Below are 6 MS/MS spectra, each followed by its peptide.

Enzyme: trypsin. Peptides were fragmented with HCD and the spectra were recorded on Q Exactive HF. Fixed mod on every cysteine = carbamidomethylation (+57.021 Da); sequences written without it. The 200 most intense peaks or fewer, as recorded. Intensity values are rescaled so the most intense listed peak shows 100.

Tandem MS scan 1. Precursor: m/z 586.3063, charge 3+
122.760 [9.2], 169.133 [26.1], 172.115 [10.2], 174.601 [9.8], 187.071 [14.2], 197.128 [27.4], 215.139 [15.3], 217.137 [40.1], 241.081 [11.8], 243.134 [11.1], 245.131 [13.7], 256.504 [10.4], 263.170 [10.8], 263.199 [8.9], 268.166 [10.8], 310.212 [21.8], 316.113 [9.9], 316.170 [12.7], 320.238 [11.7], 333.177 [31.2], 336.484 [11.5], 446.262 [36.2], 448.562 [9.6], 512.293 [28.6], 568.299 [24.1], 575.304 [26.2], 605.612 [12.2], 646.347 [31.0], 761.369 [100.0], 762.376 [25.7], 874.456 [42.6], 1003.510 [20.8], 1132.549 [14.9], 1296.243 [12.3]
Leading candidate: MIAPVLEEIDAELGEK (confidence 0.99)
Modifications: none | Calculated monoisotopic mass: 1755.8965 Da | Error: +0.4 ppm
Annotation: 333.177 is y3 +GEK; 446.262 is y4 +L; 575.304 is y5 +E; 646.347 is y6 +A; 761.369 is y7 +D; 874.456 is y8 +I; 1003.510 is y9 +E; 1132.549 is y10 +E; 245.131 is b2 +MI; 316.170 is b3 +A; 512.293 is b5 +PV; 217.137 is a2; 169.133 is internal-PV-CO; 187.071 is internal-DA; 197.128 is internal-PV; 215.139 is internal-LE-CO; 243.134 is internal-LE; 268.166 is internal-APV; 310.212 is internal-PVL; 316.113 is internal-DAE; 568.299 is internal-PVLEE; 762.376 is y7 M+1

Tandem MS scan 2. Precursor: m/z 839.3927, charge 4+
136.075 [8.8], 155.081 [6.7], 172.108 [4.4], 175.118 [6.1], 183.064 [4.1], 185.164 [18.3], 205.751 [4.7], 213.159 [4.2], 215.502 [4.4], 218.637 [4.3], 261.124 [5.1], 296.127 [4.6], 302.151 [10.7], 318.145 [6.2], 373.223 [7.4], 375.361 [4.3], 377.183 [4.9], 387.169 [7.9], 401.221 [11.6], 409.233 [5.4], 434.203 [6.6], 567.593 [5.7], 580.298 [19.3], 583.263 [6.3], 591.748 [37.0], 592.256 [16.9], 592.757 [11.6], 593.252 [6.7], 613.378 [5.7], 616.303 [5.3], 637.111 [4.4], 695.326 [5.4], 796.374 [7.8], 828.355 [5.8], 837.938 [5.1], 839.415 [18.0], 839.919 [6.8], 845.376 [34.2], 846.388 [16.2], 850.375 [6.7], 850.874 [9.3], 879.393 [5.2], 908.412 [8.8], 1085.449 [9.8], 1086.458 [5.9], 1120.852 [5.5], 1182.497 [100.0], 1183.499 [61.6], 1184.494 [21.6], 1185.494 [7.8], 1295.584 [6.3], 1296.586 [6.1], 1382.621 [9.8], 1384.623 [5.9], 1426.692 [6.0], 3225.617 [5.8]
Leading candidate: VIPGFVSQGGDPTGTGAGGPGYSIPCETDGNPHR (confidence 0.90)
Modifications: only the fixed ones | Calculated monoisotopic mass: 3353.5371 Da | Error: +1.4 ppm
Annotation: 175.118 is y1 +R; 409.233 is y3 +PH; 580.298 is y5 +GN; 695.326 is y6 +D; 796.374 is y7 +T; 1085.449 is y9 +CE; 1182.497 is y10 +P; 591.748 is y10²⁺; 1295.584 is y11 +I; 1382.621 is y12 +S; 850.375 is y15²⁺ +PGY; 213.159 is b2 +VI; 613.378 is b6; 185.164 is a2; 155.081 is internal-PG; 302.151 is internal-PGF; 318.145 is internal-PGY; 401.221 is internal-PGFV; 136.075 is imm Y; 850.874 is y15²⁺ M+1; 1086.458 is y9 M+1; 1183.499 is y10 M+1; 1184.494 is y10 M+2; 1185.494 is y10 M+3; 1296.586 is y11 M+1

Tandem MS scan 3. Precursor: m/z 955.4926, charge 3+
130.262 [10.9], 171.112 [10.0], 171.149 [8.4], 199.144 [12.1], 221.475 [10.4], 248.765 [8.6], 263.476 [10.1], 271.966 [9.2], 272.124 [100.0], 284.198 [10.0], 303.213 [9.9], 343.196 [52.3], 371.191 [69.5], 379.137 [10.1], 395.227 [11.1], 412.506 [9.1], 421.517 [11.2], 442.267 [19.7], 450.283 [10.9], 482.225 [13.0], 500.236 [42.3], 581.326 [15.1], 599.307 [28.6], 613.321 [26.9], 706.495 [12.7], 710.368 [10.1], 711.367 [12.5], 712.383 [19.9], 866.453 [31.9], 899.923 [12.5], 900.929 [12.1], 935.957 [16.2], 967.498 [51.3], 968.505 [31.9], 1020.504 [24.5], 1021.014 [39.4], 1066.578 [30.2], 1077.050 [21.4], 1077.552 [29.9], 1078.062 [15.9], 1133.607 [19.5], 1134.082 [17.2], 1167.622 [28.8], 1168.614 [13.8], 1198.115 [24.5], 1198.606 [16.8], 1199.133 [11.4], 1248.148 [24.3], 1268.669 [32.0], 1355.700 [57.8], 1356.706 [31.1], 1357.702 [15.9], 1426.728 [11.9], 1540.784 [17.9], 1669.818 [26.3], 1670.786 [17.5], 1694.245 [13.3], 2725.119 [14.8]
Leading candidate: VGDVVEIIGLAEENASTTVTGVEMFRK (confidence 0.99)
Modifications: none | Calculated monoisotopic mass: 2863.4637 Da | Error: -2.7 ppm
Annotation: 303.213 is y2 +RK; 450.283 is y3 +F; 581.326 is y4 +M; 710.368 is y5 +E; 866.453 is y7 +GV; 967.498 is y8 +T; 1066.578 is y9 +V; 1167.622 is y10 +T; 1268.669 is y11 +T; 1355.700 is y12 +S; 1426.728 is y13 +A; 1540.784 is y14 +N; 1669.818 is y15 +E; 899.923 is y16²⁺ +E; 1020.504 is y19²⁺ +GLA; 1077.050 is y20²⁺ +I; 1133.607 is y21²⁺ +I; 1198.115 is y22²⁺ +E; 272.124 is b3 +VGD; 371.191 is b4 +V; 599.307 is b6 +VE; 712.383 is b7 +I; 343.196 is a4; 171.112 is internal-IG; 171.149 is internal-VV-CO; 199.144 is internal-VV; 284.198 is internal-IIG; 968.505 is y8 M+1; 1021.014 is y19²⁺ M+1; 1077.552 is y20²⁺ M+1; 1078.062 is y20²⁺ M+2; 1198.606 is y22²⁺ M+1; 1356.706 is y12 M+1; 1357.702 is y12 M+2

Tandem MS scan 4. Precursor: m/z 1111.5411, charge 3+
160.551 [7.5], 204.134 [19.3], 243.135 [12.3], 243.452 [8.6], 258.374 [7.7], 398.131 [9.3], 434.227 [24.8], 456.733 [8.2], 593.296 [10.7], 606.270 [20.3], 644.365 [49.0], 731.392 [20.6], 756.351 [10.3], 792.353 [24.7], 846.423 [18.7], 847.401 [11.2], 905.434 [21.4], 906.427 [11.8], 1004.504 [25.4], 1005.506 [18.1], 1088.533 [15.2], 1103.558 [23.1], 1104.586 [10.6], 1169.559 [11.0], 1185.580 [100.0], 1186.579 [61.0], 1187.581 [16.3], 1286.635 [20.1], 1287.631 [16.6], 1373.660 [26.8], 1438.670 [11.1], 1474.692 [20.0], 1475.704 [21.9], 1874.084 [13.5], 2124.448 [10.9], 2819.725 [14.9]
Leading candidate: FGSGWAWLVVNNGELEVTSTPNQDSPLTEGK (confidence 0.99)
Modifications: none | Calculated monoisotopic mass: 3331.5997 Da | Error: +0.5 ppm
Annotation: 204.134 is y2 +GK; 434.227 is y4 +TE; 644.365 is y6 +PL; 731.392 is y7 +S; 846.423 is y8 +D; 1088.533 is y10 +NQ; 1185.580 is y11 +P; 593.296 is y11²⁺; 1286.635 is y12 +T; 1373.660 is y13 +S; 1474.692 is y14 +T; 606.270 is b6; 792.353 is b7 +W; 905.434 is b8 +L; 1004.504 is b9 +V; 1103.558 is b10 +V; 243.135 is internal-EL; 1005.506 is b9 M+1; 1186.579 is y11 M+1; 1187.581 is y11 M+2; 1287.631 is y12 M+1; 1475.704 is y14 M+1

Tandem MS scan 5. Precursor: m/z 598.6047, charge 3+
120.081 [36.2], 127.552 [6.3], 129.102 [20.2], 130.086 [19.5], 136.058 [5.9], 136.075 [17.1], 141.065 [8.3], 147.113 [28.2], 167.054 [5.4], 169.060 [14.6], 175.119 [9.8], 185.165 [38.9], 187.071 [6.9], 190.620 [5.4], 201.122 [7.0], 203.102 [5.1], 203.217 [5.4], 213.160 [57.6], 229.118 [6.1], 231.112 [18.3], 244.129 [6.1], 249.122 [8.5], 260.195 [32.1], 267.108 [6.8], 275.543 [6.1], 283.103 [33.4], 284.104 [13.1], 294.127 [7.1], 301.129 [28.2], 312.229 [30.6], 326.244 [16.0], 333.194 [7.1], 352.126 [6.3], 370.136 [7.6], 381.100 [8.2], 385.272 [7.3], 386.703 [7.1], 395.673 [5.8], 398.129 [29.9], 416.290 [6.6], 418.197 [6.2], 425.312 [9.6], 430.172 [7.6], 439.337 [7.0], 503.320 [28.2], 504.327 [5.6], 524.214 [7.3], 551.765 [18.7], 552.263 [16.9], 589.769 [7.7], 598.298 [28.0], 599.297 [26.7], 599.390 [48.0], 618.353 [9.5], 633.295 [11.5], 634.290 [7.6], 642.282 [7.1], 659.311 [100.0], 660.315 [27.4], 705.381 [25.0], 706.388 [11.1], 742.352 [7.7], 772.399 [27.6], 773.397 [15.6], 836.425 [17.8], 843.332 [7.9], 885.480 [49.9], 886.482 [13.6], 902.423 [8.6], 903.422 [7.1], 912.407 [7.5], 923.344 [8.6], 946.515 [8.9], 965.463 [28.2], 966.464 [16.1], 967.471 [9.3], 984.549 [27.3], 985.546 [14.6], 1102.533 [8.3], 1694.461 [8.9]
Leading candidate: EGNDLYHEMSDSGVIK (confidence 0.99)
Modifications: none | Calculated monoisotopic mass: 1792.7938 Da | Error: -0.8 ppm
Annotation: 147.113 is y1 +K; 260.195 is y2 +I; 416.290 is y4 +GV; 503.320 is y5 +S; 618.353 is y6 +D; 705.381 is y7 +S; 836.425 is y8 +M; 965.463 is y9 +E; 1102.533 is y10 +H; 551.765 is y10²⁺; 633.295 is y11²⁺ +Y; 187.071 is b2 +EG; 129.102 is y1-H2O; 130.086 is y1-NH3; 169.060 is b2-H2O; 283.103 is b3-H2O; 398.129 is b4-H2O; 244.129 is internal-SGV; 430.172 is internal-YHE; 136.075 is imm Y; 284.104 is b3-H2O M+1; 504.327 is y5 M+1; 552.263 is y10²⁺ M+1; 706.388 is y7 M+1; 966.464 is y9 M+1; 967.471 is y9 M+2

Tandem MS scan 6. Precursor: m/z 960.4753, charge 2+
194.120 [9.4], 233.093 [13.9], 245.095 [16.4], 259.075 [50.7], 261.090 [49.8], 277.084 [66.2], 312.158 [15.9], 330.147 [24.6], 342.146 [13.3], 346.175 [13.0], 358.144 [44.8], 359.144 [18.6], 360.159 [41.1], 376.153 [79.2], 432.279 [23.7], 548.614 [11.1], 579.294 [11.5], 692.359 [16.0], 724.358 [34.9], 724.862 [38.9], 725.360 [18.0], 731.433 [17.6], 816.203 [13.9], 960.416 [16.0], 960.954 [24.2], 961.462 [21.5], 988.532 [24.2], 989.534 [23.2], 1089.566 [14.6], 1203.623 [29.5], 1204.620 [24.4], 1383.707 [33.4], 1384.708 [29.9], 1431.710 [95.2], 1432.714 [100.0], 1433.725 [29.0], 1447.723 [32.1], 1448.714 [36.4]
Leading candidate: EM[+15.9949]VLPMNTGAEAVETAIK (confidence 0.85) or other (confidence 0.15)
Modifications: oxidation on M2 | Calculated monoisotopic mass: 1918.9380 Da | Error: -1.0 ppm
Annotation: 432.279 is y4; 731.433 is y7 +AVE; 988.532 is y10 +GAE; 1089.566 is y11 +T; 1203.623 is y12 +N; 1431.710 is y14 +PM; 277.084 is b2 +EM[+15.9949]; 376.153 is b3 +V; 259.075 is b2-H2O; 358.144 is b3-H2O; 359.144 is b3-H2O M+1; 989.534 is y10 M+1; 1204.620 is y12 M+1; 1432.714 is y14 M+1; 1433.725 is y14 M+2